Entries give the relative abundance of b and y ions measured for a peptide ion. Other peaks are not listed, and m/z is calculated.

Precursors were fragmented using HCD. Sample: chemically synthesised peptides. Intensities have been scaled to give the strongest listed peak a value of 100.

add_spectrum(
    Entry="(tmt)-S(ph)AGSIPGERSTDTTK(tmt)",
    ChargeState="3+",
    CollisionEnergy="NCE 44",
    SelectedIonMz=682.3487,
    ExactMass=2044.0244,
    mzs=[376.276, 397.169, 468.206, 477.323, 519.293, 525.227, 578.371, 612.259, 660.852, 693.398, 717.393, 725.343, 734.338, 760.910, 789.420, 794.446, 824.939, 881.478, 1164.561, 1320.696],
    intensities=[72.0, 24.0, 3.0, 35.0, 22.0, 10.0, 100.0, 4.0, 41.0, 23.0, 6.0, 4.0, 3.0, 3.0, 9.0, 21.0, 9.0, 31.0, 8.0, 5.0],
    ann=["y1", "b1", "b2", "y2", "y7++", "b3", "y3", "b4", "y10++", "y4", "y11++", "b5", "b12++", "y12++", "y13++", "y5", "y14++", "y6", "b9", "y10"]
)

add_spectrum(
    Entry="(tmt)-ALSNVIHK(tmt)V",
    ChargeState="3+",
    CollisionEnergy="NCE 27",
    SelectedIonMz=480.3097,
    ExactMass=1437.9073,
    mzs=[301.207, 306.705, 363.247, 412.781, 414.291, 475.344, 482.793, 501.323, 569.861, 612.403, 615.366, 714.435, 725.487, 827.519],
    intensities=[1.0, 69.0, 16.0, 2.0, 3.0, 59.0, 31.0, 4.0, 1.0, 100.0, 62.0, 74.0, 13.0, 35.0],
    ann=["b1", "y3++", "y4++", "y5++", "b2", "y2", "b7++", "b3", "y8++", "y3", "b4", "b5", "y4", "b6"]
)

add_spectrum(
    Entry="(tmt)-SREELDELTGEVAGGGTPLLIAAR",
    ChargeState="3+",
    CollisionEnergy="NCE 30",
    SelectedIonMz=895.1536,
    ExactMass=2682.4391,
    mzs=[175.119, 246.156, 301.677, 317.193, 366.198, 377.253, 422.740, 430.277, 480.253, 543.361, 544.775, 601.317, 602.346, 651.841, 656.445, 680.351, 731.389, 744.873, 753.498, 794.407, 829.925, 854.546, 858.436, 886.947, 911.567, 915.458, 959.500, 965.981, 968.589, 1025.610, 1071.050, 1088.542, 1096.647, 1127.592, 1184.134, 1195.716, 1201.626, 1302.674, 1324.758, 1359.695, 1381.780, 1482.828, 1488.738, 1587.806, 1595.911, 1658.844, 1724.954],
    intensities=[5.0, 1.0, 1.0, 7.0, 3.0, 5.0, 1.0, 5.0, 36.0, 5.0, 17.0, 12.0, 2.0, 13.0, 2.0, 17.0, 13.0, 100.0, 27.0, 42.0, 30.0, 4.0, 10.0, 5.0, 10.0, 4.0, 8.0, 7.0, 18.0, 64.0, 3.0, 6.0, 62.0, 2.0, 1.0, 16.0, 6.0, 3.0, 4.0, 4.0, 9.0, 4.0, 14.0, 2.0, 1.0, 1.0, 4.0],
    ann=["y1", "y2", "b3++", "y3", "b4++", "y7++", "b5++", "y4", "b6++", "y5", "b7++", "b8++", "b3", "b9++", "y6", "b10++", "b4", "b11++", "y7", "b12++", "b13++", "y8", "b14++", "b15++", "y9", "b16++", "b6", "b17++", "y10", "y11", "b19++", "b7", "y12", "b20++", "b21++", "y13", "b8", "b9", "y14", "b10", "y15", "y16", "b11", "b12", "y17", "b13", "y18"]
)

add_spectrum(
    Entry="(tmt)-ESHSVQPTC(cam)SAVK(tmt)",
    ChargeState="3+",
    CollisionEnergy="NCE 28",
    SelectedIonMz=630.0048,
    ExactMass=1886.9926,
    mzs=[292.156, 335.672, 376.276, 385.206, 447.749, 449.235, 475.344, 496.276, 546.381, 548.285, 560.305, 583.304, 628.301, 633.413, 670.336, 671.817, 707.335, 769.404, 793.444, 894.492, 897.463, 991.544],
    intensities=[7.0, 21.0, 33.0, 20.0, 3.0, 100.0, 39.0, 74.0, 23.0, 9.0, 11.0, 8.0, 5.0, 39.0, 11.0, 4.0, 4.0, 32.0, 21.0, 12.0, 51.0, 47.0],
    ann=["b3++", "b4++", "y1", "b5++", "y6++", "b6++", "y2", "y7++", "y3", "b8++", "y8++", "b3", "b9++", "y4", "b4", "b10++", "b11++", "b5", "y5", "y6", "b6", "y7"]
)

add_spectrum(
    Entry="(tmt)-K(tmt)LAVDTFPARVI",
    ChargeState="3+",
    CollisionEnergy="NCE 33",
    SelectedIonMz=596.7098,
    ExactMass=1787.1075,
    mzs=[132.102, 231.170, 278.184, 294.218, 350.760, 386.278, 387.271, 435.812, 458.309, 493.326, 543.850, 555.361, 617.384, 701.429, 702.430, 803.477, 870.618, 918.504, 1017.573, 1086.692, 1088.610, 1201.694, 1233.761],
    intensities=[2.0, 4.0, 4.0, 11.0, 18.0, 47.0, 3.0, 25.0, 1.0, 100.0, 31.0, 26.0, 43.0, 6.0, 10.0, 41.0, 1.0, 16.0, 10.0, 1.0, 6.0, 3.0, 2.0],
    ann=["y1", "y2", "y5++", "b1++", "b2++", "b3++", "y3", "b4++", "y4", "b5++", "b6++", "y5", "b7++", "b9++", "y6", "y7", "b4", "y8", "y9", "b6", "y10", "y11", "b7"]
)

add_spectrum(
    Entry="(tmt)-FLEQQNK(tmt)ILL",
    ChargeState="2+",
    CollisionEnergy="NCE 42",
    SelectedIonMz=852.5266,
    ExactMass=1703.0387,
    mzs=[358.270, 377.239, 490.323, 619.365, 673.895, 715.528, 730.437, 747.424, 786.979, 875.482, 957.629, 989.525, 1085.688, 1214.731, 1327.815],
    intensities=[1.0, 100.0, 40.0, 51.0, 35.0, 10.0, 10.0, 24.0, 3.0, 16.0, 6.0, 17.0, 3.0, 3.0, 2.0],
    ann=["y3", "b1", "b2", "b3", "b7++", "y4", "b8++", "b4", "b9++", "b5", "y6", "b6", "y7", "y8", "y9"]
)